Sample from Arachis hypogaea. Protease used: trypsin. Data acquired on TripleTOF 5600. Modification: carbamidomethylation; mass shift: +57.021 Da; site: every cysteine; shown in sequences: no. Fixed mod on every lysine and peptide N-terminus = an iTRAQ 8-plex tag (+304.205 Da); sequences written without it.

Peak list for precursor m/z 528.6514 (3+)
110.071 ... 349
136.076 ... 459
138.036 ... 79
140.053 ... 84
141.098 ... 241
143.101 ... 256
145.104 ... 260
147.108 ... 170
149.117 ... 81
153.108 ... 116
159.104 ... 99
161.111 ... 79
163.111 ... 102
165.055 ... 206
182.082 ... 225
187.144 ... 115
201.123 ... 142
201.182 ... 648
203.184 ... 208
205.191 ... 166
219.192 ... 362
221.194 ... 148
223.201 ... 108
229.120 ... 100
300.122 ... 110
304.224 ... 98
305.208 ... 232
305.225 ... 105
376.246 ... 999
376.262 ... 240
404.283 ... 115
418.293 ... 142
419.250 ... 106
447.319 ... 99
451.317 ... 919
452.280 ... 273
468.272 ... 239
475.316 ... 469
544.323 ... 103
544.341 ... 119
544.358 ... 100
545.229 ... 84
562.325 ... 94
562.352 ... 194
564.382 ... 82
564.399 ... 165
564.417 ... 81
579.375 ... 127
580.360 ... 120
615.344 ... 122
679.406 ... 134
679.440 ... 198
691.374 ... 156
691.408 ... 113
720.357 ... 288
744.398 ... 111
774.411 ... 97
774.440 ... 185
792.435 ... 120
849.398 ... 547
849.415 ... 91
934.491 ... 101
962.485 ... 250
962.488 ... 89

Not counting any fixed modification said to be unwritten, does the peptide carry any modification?
No, there is none to report.

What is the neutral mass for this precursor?
Evaluating 3 × (m/z − 1.00728) gives 1582.932 Da.

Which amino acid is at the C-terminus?
Lysine (K)

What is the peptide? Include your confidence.
AVSETLDLK
Confidence: almost certain, 99%
Could also be: none

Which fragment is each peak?
451.317 y1; 564.399 y2; 679.440 y3; 376.246 b1; 475.316 b2; 562.352 b3; 792.435 b5; 544.341 b3-H2O; 774.440 b5-H2O; 447.319 a2

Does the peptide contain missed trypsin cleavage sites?
None were missed.

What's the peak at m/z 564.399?
The identity of the m/z 564.399 peak is y2: the last 2 residues (LK), charge 1+.

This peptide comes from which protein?
Dynamin-type G domain-containing protein (Ahy_A03g012897, A0A445DUF4), residues 440 to 448; the same sequence is also encoded elsewhere (other genes: 1).

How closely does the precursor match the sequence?
Using the theoretical m/z of 528.6537, one obtains an error of -4.3 ppm.